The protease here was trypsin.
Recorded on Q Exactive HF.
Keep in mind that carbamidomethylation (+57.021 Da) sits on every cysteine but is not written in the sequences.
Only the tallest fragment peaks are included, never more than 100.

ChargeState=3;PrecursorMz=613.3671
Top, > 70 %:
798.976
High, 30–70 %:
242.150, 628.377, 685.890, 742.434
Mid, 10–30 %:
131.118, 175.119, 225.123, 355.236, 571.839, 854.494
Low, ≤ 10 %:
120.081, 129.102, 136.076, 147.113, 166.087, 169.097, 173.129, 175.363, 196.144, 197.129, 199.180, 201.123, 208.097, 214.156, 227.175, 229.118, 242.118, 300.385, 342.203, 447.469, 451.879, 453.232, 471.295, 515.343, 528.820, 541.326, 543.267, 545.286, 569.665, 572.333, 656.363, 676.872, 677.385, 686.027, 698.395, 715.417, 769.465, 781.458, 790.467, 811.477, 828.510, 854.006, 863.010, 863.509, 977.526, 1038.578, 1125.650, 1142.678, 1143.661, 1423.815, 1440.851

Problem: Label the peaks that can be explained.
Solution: {"y1 +R": 175.119, "y4 +AIR": 515.343, "y6 +AE": 715.417, "y7 +L": 828.510, "y8(2+) +I": 471.295, "y10 +SN": 1142.678, "y10(2+)": 571.839, "y11(2+) +I": 628.377, "y12(2+) +D": 685.890, "y13(2+) +I": 742.434, "y14(2+) +L": 798.976, "y15(2+) +Q": 863.010, "b2 +IQ": 242.150, "b3 +L": 355.236, "y6-NH3": 698.395, "y7-NH3": 811.477, "y10-NH3": 1125.650, "y12-NH3(2+)": 677.385, "y14-NH3(2+)": 790.467, "y15-H2O(2+)": 854.006, "y15-NH3(2+)": 854.494, "b2-NH3": 225.123, "a2": 214.156, "internal IS-CO": 173.129, "internal LI-CO": 199.180, "internal IS": 201.123, "internal LI": 227.175, "internal ID": 229.118, "internal LID": 342.203, "y15(2+) 13C": 863.509}

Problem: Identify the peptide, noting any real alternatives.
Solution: IQLIDISNILAEAIRR
Confidence: very high, 99%
Alternatives: none

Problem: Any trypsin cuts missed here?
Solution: Yes, 1: after R15.

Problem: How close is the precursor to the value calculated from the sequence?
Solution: The calculated m/z equals 613.3668; accordingly, the error equals +0.5 ppm.

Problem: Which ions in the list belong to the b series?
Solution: b2 and b3.

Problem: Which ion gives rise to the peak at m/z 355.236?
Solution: m/z 355.236 represents b3, namely the first 3 residues (IQL), charge 1+.